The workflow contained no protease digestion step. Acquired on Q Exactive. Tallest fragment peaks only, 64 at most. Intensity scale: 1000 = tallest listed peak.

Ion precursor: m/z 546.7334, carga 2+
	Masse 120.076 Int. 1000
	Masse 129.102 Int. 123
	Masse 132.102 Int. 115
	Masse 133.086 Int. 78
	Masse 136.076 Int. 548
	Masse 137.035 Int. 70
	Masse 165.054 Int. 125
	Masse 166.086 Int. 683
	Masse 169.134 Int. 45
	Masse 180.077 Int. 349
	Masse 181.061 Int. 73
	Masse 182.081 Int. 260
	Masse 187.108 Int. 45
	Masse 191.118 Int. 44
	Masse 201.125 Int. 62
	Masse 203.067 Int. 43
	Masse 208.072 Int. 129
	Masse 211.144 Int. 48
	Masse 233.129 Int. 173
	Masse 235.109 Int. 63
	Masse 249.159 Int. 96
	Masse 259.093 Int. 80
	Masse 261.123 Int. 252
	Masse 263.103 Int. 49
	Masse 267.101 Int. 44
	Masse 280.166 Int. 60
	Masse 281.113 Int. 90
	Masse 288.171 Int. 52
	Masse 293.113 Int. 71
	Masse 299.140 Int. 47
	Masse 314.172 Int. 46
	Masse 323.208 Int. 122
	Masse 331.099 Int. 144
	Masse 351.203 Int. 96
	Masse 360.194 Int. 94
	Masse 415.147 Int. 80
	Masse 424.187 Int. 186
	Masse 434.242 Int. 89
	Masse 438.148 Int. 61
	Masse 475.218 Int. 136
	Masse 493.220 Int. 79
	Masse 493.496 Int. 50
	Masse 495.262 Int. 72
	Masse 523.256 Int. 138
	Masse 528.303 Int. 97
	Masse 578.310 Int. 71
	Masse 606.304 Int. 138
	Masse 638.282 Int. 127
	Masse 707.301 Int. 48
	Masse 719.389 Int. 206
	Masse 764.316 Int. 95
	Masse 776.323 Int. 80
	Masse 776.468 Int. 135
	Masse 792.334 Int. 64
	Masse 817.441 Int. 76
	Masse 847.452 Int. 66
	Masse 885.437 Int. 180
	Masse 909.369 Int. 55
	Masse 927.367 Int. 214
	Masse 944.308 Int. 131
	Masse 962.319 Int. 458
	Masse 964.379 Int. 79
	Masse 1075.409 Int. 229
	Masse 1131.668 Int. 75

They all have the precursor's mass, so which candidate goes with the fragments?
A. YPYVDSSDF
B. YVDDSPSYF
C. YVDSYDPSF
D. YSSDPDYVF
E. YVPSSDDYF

The answer is A.

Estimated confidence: high, 98%
Peaks accounted for: 136.076 is imm Y, 166.086 is y1, 233.129 is a2, 261.123 is b2, 263.103 is y2-H2O, 281.113 is y2, 360.194 is int(PYV), 424.187 is b3, 475.218 is int(PYVD), 495.262 is a4, 523.256 is b4, 638.282 is b5, 707.301 is b6-H2O, 909.369 is b8-H2O, 927.367 is b8